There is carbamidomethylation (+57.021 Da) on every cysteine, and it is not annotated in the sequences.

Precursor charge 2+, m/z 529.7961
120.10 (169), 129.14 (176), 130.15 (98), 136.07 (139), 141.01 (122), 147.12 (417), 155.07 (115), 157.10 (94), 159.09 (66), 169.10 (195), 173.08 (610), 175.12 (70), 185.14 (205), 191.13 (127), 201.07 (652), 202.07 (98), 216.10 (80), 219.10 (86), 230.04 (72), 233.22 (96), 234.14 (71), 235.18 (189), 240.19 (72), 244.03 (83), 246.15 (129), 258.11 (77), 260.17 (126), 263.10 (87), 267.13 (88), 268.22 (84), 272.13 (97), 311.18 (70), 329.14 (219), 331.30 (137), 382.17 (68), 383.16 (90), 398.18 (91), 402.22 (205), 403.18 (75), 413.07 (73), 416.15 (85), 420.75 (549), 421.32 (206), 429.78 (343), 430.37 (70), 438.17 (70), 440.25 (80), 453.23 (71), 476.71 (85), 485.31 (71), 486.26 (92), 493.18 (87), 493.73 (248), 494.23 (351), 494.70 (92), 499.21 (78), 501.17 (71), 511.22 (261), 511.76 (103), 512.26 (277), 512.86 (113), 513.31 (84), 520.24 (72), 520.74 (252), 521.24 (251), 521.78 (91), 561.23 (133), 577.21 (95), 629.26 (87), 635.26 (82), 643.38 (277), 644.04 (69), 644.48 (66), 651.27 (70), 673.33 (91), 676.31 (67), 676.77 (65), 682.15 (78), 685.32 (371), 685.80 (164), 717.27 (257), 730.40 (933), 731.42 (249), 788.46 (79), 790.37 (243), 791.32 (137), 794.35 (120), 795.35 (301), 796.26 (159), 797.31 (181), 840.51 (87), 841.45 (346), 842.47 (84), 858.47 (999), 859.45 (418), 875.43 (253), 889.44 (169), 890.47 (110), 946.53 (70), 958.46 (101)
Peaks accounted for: 147.12 = y1, 173.08 = a2, 201.07 = b2, 260.17 = y2, 311.18 = b3-18, 329.14 = b3, 331.30 = y3, 398.18 = b4-18, 402.22 = y4, 403.18 = y4 13C, 416.15 = b4, 429.78 = y8(2+), 494.23 = y9(2+), 511.22 = b5-18, 512.26 = b5-17 or y5-18, 520.74 = precursor-18(2+), 643.38 = y6, 730.40 = y7, 731.42 = y7 13C, 840.51 = y8-18, 841.45 = y8-17, 842.47 = y8-17 13C, 858.47 = y8, 859.45 = y8 13C
Likeliest peptide: AEQSLQAAIK
Certainty: very high, 99%
Elemental formula: C45H79N13O16
Monoisotopic mass: 1057.5768 Da
Error: +0.8 ppm
Intensity explained: 45%
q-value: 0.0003
Measured neutral mass: 1057.578 Da

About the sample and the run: The sample is from Mus musculus. Proteins were subjected to digestion with trypsin. Recorded with HCD fragmentation (instrument: Orbitrap Fusion Lumos). Fragment tolerance: 0.5 m/z.